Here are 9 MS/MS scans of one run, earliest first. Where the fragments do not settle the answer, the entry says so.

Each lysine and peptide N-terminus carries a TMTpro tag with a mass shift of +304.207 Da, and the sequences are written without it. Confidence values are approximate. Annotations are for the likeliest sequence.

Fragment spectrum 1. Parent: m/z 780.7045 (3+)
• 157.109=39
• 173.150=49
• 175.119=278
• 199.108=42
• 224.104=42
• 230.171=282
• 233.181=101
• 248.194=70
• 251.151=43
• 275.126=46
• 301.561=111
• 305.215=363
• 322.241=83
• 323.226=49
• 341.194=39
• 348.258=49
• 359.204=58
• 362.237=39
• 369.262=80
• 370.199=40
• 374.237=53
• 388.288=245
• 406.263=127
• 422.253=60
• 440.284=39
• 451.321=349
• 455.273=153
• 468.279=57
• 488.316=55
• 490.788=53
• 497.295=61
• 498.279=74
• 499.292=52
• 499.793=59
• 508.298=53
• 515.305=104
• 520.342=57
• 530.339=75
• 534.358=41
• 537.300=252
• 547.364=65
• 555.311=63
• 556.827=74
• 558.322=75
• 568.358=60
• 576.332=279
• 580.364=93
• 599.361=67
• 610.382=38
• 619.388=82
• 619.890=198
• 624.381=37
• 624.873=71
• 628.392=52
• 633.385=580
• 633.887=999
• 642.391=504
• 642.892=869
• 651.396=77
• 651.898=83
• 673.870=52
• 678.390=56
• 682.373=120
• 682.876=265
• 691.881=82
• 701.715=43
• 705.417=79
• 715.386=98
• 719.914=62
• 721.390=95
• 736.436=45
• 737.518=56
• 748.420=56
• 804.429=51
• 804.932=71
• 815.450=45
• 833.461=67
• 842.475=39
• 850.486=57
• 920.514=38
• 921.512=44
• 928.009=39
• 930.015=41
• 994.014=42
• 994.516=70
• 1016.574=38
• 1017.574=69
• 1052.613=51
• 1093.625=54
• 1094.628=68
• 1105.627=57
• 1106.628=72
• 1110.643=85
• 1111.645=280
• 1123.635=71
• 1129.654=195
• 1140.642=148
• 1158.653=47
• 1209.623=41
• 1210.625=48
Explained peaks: 175.119 (y1 +R) | 515.305 (y4 +PSR) | 628.392 (y5 +I) | 508.298 (y8^2 +IHH) | 556.827 (y9^2 +P) | 468.279 (b1 +Y) | 157.109 (y1-H2O) | 497.295 (y4-H2O) | 498.279 (y4-NH3) | 610.382 (y5-H2O) | 748.420 (y6-NH3) | 499.292 (y8-H2O^2) | 1094.628 (y9-H2O) | 804.429 (y14-H3PO4^2) | 537.300 (b2-H3PO4) | 721.390 (b4-H3PO4) | 440.284 (a1) | 305.215 (cleaved tag) | 499.793 (y8-H2O^2 isotope) | 804.932 (y14-H3PO4^2 isotope)
Rank 1: YS[Phospho]PSQNS[Phospho]PIHHIPSRR (prob. 45%) or YSPS[Phospho]QNS[Phospho]PIHHIPSRR (prob. 35%) or YS[Phospho]PS[Phospho]QNSPIHHIPSRR (prob. 10%)
Positional isomers that this scan does not fully resolve.
Taxon: Mus musculus

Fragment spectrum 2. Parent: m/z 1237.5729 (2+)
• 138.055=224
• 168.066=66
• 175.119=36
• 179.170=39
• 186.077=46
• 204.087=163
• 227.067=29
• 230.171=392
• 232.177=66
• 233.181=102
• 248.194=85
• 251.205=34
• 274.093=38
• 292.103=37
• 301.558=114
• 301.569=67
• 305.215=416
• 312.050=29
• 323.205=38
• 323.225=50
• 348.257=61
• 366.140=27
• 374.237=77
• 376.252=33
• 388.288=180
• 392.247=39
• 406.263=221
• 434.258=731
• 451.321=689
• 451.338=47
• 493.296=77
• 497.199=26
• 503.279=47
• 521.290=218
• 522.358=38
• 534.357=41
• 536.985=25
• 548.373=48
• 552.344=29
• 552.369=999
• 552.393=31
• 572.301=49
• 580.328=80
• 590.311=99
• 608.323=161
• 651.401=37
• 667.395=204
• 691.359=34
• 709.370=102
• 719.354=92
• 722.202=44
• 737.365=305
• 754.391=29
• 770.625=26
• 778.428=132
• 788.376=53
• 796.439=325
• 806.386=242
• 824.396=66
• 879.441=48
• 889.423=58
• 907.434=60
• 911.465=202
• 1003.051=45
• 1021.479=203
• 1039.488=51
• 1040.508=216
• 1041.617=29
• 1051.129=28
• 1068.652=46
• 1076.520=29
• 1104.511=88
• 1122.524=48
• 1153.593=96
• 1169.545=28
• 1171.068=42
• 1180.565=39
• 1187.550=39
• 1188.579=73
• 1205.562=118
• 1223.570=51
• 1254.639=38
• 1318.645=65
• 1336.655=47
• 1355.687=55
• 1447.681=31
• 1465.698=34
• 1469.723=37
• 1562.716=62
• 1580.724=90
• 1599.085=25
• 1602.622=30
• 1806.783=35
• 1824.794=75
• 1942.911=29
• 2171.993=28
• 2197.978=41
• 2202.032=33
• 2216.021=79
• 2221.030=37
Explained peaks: 451.321 (y1 +K) | 552.369 (y2 +T) | 667.395 (y3 +D) | 796.439 (y4 +E) | 911.465 (y5 +D) | 1040.508 (y6 +E) | 1153.593 (y7 +I) | 1254.639 (y8 +T) | 1355.687 (y9 +T) | 1469.723 (y10 +N) | 434.258 (b1 +E) | 521.290 (b2 +S) | 608.323 (b3 +S) | 737.365 (b4 +E) | 824.396 (b5 +S) | 534.357 (y2-H2O) | 778.428 (y4-H2O) | 1942.911 (y15-H3PO4) | 503.279 (b2-H2O) | 590.311 (b3-H2O) | 719.354 (b4-H2O) | 806.386 (b5-H2O) | 907.434 (b6-H3PO4) | 1021.479 (b7-H3PO4) | 1122.524 (b8-H3PO4) | 1223.570 (b9-H3PO4) | 1336.655 (b10-H3PO4) | 1465.698 (b11-H3PO4) | 1580.724 (b12-H3PO4) | 1824.794 (b14-H3PO4) | 406.263 (a1) | 493.296 (a2) | 580.328 (a3) | 709.370 (a4) | 1188.579 (precursor-H3PO4^2) | 305.215 (cleaved tag)
Rank 1: ESSEST[Phospho]NTTIEDEDTK (prob. 85%) or ESSESTNT[Phospho]TIEDEDTK (prob. 10%) or ESSES[Phospho]TNTTIEDEDTK (prob. 5%)
Positional isomers that this scan does not fully resolve.
Modifications: phosphorylation on T6
Mass error: +2.8 ppm
Taxon: Mus musculus

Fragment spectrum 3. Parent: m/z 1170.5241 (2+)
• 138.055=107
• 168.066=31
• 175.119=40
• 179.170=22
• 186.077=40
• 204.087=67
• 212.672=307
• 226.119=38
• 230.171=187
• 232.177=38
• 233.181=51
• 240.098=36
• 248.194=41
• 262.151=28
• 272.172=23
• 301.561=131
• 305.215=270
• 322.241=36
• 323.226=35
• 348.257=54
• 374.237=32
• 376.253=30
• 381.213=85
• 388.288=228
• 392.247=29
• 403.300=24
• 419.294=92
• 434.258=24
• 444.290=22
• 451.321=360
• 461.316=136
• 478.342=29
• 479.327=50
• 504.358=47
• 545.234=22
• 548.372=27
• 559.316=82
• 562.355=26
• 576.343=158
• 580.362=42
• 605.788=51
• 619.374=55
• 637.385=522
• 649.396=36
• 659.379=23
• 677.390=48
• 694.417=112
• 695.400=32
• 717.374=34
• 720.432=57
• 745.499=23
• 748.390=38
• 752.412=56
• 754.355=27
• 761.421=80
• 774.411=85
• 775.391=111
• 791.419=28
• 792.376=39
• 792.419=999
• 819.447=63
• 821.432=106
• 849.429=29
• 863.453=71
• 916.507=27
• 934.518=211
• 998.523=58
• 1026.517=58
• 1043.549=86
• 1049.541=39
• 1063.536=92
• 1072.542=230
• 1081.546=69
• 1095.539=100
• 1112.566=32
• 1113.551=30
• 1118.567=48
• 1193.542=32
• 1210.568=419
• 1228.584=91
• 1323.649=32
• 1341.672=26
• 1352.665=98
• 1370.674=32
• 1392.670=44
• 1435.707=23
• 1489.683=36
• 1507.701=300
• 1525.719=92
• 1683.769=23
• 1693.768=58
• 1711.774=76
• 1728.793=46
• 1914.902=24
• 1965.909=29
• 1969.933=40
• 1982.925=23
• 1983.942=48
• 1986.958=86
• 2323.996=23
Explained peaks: 451.321 (y1 +K) | 580.362 (y2 +E) | 637.385 (y3 +G) | 752.412 (y4 +D) | 461.316 (b1 +R) | 576.343 (b2 +D) | 677.390 (b3 +T) | 792.419 (b4 +D) | 863.453 (b5 +A) | 1026.517 (b6 +Y) | 562.355 (y2-H2O) | 619.374 (y3-H2O) | 821.432 (y5-H3PO4) | 934.518 (y6-H3PO4) | 1049.541 (y7-H3PO4) | 559.316 (b2-NH3) | 659.379 (b3-H2O) | 774.411 (b4-H2O) | 775.391 (b4-NH3) | 1095.539 (b7-H3PO4) | 1210.568 (b8-H3PO4) | 605.788 (b8-H3PO4^2) | 1323.649 (b9-H3PO4) | 649.396 (a3) | 998.523 (a6) | 305.215 (cleaved tag)
Rank 1: RDTDAYS[Phospho]DLS[Phospho]DGEK (prob. 99%)
Modifications: phosphorylation on S7 and phosphorylation on S10
Mass error: +5.1 ppm
Taxon: Mus musculus

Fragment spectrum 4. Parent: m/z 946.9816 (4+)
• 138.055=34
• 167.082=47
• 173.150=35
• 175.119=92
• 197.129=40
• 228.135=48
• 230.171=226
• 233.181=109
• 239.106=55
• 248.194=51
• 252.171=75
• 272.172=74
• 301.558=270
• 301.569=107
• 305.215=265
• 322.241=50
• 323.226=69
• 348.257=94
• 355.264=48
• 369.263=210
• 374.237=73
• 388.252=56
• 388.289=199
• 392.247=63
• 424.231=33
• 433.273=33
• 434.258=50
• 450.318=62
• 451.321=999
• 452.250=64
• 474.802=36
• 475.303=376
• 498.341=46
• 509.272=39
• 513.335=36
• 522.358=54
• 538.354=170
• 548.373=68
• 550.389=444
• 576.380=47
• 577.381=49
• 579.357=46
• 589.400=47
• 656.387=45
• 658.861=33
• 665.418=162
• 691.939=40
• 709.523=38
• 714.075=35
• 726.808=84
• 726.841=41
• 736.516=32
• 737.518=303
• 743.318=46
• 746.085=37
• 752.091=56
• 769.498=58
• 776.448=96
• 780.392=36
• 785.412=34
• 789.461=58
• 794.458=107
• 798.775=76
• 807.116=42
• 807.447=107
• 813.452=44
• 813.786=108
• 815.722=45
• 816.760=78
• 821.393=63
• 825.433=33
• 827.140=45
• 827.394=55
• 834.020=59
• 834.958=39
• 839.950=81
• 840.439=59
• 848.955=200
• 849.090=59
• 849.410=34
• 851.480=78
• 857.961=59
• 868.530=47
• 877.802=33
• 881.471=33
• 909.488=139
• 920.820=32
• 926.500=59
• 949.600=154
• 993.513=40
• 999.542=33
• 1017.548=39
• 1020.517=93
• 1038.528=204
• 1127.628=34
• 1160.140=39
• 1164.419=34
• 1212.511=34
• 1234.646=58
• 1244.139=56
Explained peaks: 451.321 (y1 +K) | 550.389 (y2 +V) | 665.418 (y3 +D) | 794.458 (y4 +E) | 909.488 (y5 +D) | 1038.528 (y6 +E) | 737.518 (b1 +K) | 369.263 (b1^2) | 949.600 (b3 +PD) | 475.303 (b3^2) | 769.498 (b6^2 +GVK) | 513.335 (b6^3) | 834.020 (b7^2 +E) | 776.448 (y4-H2O) | 1020.517 (y6-H2O) | 1234.646 (y8-H3PO4) | 868.530 (b8-H3PO4^2) | 1127.628 (b13-H3PO4^2) | 709.523 (a1) | 589.400 (internal-GVK) | 305.215 (cleaved tag)
Rank 1: KPDGVKES[Phospho]TESSNTT[Phospho]IEDEDVK (prob. 35%) or KPDGVKES[Phospho]TESSNT[Phospho]TIEDEDVK (prob. 10%) or KPDGVKES[Phospho]TES[Phospho]SNTTIEDEDVK (prob. 10%) or KPDGVKES[Phospho]TESS[Phospho]NTTIEDEDVK (prob. 10%) or anything else (prob. 35%)
Positional isomers that this scan does not fully resolve.

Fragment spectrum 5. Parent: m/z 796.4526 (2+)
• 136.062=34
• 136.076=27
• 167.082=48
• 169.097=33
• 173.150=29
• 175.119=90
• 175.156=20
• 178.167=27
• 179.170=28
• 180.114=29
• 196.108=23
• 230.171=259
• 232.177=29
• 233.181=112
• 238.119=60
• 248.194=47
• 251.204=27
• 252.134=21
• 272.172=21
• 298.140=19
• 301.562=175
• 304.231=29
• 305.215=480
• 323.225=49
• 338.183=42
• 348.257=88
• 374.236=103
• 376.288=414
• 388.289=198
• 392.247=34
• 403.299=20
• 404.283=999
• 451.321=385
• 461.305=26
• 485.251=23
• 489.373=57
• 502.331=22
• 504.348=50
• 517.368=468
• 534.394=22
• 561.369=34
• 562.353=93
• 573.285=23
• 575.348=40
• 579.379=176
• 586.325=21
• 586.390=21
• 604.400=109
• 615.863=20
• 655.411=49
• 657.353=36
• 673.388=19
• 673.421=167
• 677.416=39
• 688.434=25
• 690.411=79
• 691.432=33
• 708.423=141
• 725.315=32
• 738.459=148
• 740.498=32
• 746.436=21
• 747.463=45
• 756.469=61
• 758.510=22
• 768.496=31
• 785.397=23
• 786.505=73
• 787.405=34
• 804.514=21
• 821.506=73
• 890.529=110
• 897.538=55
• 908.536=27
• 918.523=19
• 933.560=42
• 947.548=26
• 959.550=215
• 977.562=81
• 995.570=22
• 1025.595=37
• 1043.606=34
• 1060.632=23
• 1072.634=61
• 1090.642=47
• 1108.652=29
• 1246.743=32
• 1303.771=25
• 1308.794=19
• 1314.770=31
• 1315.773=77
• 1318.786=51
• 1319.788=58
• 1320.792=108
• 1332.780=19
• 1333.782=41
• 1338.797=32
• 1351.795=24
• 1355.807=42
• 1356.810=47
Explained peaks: 451.321 (y1 +K) | 579.379 (y2 +Q) | 708.423 (y3 +E) | 821.506 (y4 +I) | 404.283 (b1 +V) | 517.368 (b2 +I) | 604.400 (b3 +S) | 561.369 (y2-H2O) | 562.353 (y2-NH3) | 690.411 (y3-H2O) | 890.529 (y5-H3PO4) | 977.562 (y6-H3PO4) | 1090.642 (y7-H3PO4) | 586.390 (b3-H2O) | 673.421 (b4-H3PO4) | 786.505 (b5-H3PO4) | 1043.606 (b7-H3PO4) | 376.288 (a1) | 489.373 (a2) | 747.463 (precursor-H3PO4^2) | 305.215 (cleaved tag)
Rank 1: VISS[Phospho]IEQK (prob. 95%)
Modifications: phosphorylation on S4
Mass error: +1.7 ppm

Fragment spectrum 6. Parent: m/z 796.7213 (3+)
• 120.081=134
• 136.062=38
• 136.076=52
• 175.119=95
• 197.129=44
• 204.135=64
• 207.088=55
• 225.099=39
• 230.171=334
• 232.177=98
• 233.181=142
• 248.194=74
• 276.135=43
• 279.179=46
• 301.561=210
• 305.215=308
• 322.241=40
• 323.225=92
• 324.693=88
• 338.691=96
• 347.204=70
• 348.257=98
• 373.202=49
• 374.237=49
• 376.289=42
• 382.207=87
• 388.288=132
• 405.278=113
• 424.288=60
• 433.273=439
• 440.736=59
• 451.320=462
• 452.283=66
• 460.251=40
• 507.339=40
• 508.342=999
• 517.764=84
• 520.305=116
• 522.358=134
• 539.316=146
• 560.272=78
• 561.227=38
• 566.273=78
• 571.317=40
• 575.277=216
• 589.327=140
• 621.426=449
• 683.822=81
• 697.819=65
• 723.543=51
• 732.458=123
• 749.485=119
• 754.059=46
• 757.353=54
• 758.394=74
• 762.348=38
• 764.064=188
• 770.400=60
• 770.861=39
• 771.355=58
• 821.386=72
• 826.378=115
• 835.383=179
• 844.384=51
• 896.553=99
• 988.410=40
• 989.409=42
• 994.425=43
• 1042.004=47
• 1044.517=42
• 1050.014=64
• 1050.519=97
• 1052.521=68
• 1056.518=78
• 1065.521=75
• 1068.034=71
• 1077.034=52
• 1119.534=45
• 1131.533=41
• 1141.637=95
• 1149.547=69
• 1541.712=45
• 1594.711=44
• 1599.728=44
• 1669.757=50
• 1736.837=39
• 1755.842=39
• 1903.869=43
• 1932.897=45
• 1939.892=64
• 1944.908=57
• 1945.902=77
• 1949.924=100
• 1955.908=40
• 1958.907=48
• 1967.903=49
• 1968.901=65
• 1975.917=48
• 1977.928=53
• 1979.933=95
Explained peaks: 451.320 (y1 +K) | 508.342 (y2 +G) | 621.426 (y3 +I) | 749.485 (y4 +Q) | 896.553 (y5 +F) | 1141.637 (y7 +NM) | 571.317 (y7^2) | 433.273 (b1 +Q) | 520.305 (b2 +S) | 732.458 (y4-NH3) | 589.327 (b3-H3PO4) | 460.251 (b6-H3PO4^2) | 517.764 (b7-H3PO4^2) | 1149.547 (b8-H3PO4) | 575.277 (b8-H3PO4^2) | 697.819 (b10-H3PO4^2) | 1541.712 (b11-H3PO4) | 771.355 (b11-H3PO4^2) | 1669.757 (b12-H3PO4) | 835.383 (b12-H3PO4^2) | 405.278 (a1) | 764.064 (precursor-H3PO4^3) | 276.135 (internal-FQ) | 120.081 (imm(F)) | 305.215 (cleaved tag)
Rank 1: QSS[Phospho]SSRDDNMFQIGK (prob. 70%) or QSSS[Phospho]SRDDNMFQIGK (prob. 15%) or QSSSS[Phospho]RDDNMFQIGK (prob. 10%)
Positional isomers that this scan does not fully resolve.
Taxon: Mus musculus

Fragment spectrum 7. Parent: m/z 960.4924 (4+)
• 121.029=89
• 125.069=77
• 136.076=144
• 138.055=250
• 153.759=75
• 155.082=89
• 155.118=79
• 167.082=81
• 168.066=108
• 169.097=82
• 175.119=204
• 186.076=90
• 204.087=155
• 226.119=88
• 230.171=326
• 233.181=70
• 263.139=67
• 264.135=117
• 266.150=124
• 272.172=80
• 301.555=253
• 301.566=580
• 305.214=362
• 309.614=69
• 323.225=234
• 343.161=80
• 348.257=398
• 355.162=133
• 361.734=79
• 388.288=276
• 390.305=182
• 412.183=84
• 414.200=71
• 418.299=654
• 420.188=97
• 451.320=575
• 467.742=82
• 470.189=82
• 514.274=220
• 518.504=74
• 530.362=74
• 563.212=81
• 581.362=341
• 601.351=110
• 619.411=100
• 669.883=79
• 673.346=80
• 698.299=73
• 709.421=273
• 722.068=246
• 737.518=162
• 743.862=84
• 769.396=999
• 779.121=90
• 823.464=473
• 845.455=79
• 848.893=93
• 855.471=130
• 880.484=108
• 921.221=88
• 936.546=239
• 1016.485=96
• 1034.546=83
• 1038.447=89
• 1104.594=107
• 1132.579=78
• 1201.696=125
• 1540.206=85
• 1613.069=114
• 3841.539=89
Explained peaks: 175.119 (y1 +R) | 514.274 (y5) | 769.396 (y8 +PSA) | 1201.696 (y9 +K) | 601.351 (y9^2) | 669.883 (y10^2 +H) | 855.471 (y14^2) | 1104.594 (y19^2) | 418.299 (b1 +I) | 581.362 (b2 +Y) | 709.421 (b3 +Q) | 823.464 (b4 +N) | 936.546 (b5 +I) | 390.305 (a1) | 343.161 (internal-DLN) | 414.200 (internal-IQDG) | 136.076 (imm(Y)) | 305.214 (cleaved tag)
Rank 1: IYQNIQDGS[Phospho]LDLNAAESGVQHKPSAPQGGR (prob. 90%)
Modifications: phosphorylation on S9
Mass error: +2.8 ppm
Taxon: Mus musculus

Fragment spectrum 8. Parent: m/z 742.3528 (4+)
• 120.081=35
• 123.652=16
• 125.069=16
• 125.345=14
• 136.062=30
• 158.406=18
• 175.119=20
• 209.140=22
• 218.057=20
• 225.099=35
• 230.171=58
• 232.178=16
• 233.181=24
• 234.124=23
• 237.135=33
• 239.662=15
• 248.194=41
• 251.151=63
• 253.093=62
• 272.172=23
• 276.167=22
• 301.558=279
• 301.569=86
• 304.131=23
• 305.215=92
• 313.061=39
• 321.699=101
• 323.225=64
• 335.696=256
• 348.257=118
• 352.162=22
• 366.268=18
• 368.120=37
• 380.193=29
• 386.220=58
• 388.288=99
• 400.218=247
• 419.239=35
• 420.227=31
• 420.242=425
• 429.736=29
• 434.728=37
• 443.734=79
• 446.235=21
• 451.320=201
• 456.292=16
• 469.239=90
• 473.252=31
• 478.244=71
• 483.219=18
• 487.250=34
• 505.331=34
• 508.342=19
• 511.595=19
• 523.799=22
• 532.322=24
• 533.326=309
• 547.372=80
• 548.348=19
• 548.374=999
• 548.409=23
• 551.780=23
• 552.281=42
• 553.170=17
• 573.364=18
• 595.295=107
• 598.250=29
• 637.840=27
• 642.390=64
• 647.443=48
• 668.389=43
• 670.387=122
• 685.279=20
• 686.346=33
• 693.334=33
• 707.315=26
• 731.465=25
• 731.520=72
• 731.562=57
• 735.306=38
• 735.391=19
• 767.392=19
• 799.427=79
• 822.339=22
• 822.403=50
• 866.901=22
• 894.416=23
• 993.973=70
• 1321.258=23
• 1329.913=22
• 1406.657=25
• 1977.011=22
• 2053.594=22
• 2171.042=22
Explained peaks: 451.320 (y1 +K) | 548.374 (y2 +P) | 647.443 (y3 +V) | 419.239 (y8^3) | 420.242 (b1 +D) | 533.326 (b2 +L) | 670.387 (b3 +H) | 335.696 (b3^2) | 799.427 (b4 +E) | 400.218 (b4^2) | 443.734 (b5^2 +S) | 434.728 (b5-H2O^2) | 478.244 (b6-H3PO4^2) | 551.780 (b7-H3PO4^2) | 595.295 (b8-H3PO4^2) | 505.331 (a2) | 642.390 (a3) | 209.140 (internal-HV-CO) | 225.099 (internal-DH-CO) | 237.135 (internal-HV) | 251.151 (internal-LH) | 253.093 (internal-DH) | 352.162 (internal-DHV) | 368.120 (internal-DDH) | 380.193 (internal-LHE) | 120.081 (imm(F)) | 305.215 (cleaved tag)
Rank 1: DLHESS[Phospho]FSLSGS[Phospho]QIDDHVPK (prob. 25%) or DLHESS[Phospho]FSLS[Phospho]GSQIDDHVPK (prob. 25%) or DLHES[Phospho]SFSLSGS[Phospho]QIDDHVPK (prob. 20%) or DLHES[Phospho]SFSLS[Phospho]GSQIDDHVPK (prob. 20%)
Positional isomers that this scan does not fully resolve.
Taxon: Mus musculus

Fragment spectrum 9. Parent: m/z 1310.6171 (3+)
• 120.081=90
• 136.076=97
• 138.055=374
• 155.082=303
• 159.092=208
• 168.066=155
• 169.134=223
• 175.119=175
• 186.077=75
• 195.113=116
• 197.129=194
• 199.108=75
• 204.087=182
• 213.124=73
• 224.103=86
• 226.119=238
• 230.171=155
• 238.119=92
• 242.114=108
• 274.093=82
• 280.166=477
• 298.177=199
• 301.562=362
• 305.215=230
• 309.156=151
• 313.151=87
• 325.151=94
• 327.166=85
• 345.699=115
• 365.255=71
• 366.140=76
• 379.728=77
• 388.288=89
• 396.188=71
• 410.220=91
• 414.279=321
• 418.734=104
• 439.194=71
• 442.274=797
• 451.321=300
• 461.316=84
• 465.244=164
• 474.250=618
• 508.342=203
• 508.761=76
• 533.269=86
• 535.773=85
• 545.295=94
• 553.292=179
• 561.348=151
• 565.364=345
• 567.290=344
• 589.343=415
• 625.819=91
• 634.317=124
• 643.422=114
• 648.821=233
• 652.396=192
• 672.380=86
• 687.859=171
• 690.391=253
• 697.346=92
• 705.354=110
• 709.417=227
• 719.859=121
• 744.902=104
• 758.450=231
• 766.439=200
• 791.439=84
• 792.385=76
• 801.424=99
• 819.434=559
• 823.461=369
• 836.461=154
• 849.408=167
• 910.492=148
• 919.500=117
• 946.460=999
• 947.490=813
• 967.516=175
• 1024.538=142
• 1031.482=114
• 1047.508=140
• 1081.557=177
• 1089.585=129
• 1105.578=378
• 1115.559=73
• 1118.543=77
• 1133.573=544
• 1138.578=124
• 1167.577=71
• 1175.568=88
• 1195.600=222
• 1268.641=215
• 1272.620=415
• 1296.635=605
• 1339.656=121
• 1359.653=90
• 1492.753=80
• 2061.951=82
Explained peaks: 451.321 (y1 +K) | 508.342 (y2 +G) | 565.364 (y3 +G) | 652.396 (y4 +S) | 709.417 (y5 +G) | 766.439 (y6 +G) | 823.461 (y7 +G) | 910.492 (y8 +S) | 967.516 (y9 +G) | 1024.538 (y10 +G) | 1081.557 (y11 +G) | 1138.578 (y12 +G) | 1195.600 (y13 +G) | 1339.656 (y15 +GS) | 442.274 (b1 +H) | 589.343 (b2 +F) | 690.391 (b3 +T) | 345.699 (b3^2) | 819.434 (b4 +E) | 410.220 (b4^2) | 947.490 (b5 +Q) | 474.250 (b5^2) | 1133.573 (b6 +W) | 567.290 (b6^2) | 1296.635 (b7 +Y) | 648.821 (b7^2) | 697.346 (b8^2 +P) | 1492.753 (b9 +V) | 672.380 (b3-H2O) | 801.424 (b4-H2O) | 465.244 (b5-H2O^2) | 1115.559 (b6-H2O) | 414.279 (a1) | 561.348 (a2) | 791.439 (a4) | 919.500 (a5) | 1105.578 (a6) | 1268.641 (a7) | 169.134 (internal-PV-CO) | 197.129 (internal-PV) | 199.108 (internal-PT) | 280.166 (internal-PVT-H2O) | 298.177 (internal-PVT) | 120.081 (imm(F)) | 136.076 (imm(Y)) | 159.092 (imm(W)) | 305.215 (cleaved tag)
Rank 1: HFTEQWYPVTLPTGSGGS[Phospho]GGM[Oxidation]GSGGGGGSGGGSGGK (prob. 30%) or HFTEQWYPVTLPTGS[Phospho]GGSGGM[Oxidation]GSGGGGGSGGGSGGK (prob. 25%) or HFTEQWYPVTLPT[Phospho]GSGGSGGM[Oxidation]GSGGGGGSGGGSGGK (prob. 15%) or HFTEQWYPVT[Phospho]LPTGSGGSGGM[Oxidation]GSGGGGGSGGGSGGK (prob. 15%)
Positional isomers that this scan does not fully resolve.
Taxon: Mus musculus

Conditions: Sample species: Mus musculus. Brain proteome and phosphoproteome of APP knock-in (NL-G-F) mice were profiled with TMT labelling and compared with wild type controls to understand molecular changes in amyloid pathology. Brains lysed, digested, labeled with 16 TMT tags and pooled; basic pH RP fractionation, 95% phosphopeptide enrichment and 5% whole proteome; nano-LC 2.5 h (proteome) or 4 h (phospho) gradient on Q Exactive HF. Experimental condition: material: brain. The protease here was trypsin. The peptide ions were fragmented by HCD; the mass spectrometer was Q Exactive HF.